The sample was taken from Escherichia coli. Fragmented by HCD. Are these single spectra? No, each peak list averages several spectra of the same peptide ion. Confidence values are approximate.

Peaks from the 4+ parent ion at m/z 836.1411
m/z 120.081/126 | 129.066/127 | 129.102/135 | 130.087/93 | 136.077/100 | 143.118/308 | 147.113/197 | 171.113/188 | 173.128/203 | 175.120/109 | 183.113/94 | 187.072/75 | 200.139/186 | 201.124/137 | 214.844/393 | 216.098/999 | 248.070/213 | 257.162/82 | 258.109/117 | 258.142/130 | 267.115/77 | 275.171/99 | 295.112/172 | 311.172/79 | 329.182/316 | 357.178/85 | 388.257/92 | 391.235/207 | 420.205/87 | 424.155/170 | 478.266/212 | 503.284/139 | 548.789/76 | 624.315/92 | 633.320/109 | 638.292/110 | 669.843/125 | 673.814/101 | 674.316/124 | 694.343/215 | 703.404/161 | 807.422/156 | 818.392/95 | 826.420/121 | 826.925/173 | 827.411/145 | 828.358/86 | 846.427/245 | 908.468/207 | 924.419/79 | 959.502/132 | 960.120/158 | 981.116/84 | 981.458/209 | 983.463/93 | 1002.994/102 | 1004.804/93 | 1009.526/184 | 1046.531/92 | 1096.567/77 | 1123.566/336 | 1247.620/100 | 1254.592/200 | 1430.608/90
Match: TNLAGLM[+15.9949]DGYF[+0.9840]HHEASIEGGQHLNVNVMNR
Match probability: 90%
Modifications: oxidation on M7 and deamidation on F11
Calculated mass: 3340.5353 Da
Cleavages seen: 12 of 29
Species: Escherichia coli
Fragment ions:
120.081 Imm-F
136.077 Imm-Y
175.120 y1
216.098 b2
311.172 b3-18
329.182 b3
357.178 internal IEGG
420.205 y3
548.789 y9(2+)
633.320 y5
669.843 y12(2+)
818.392 y21(3+)
846.427 y7
959.502 y8
981.458 y26(3+)
1002.994 y18(2+)
1096.567 y9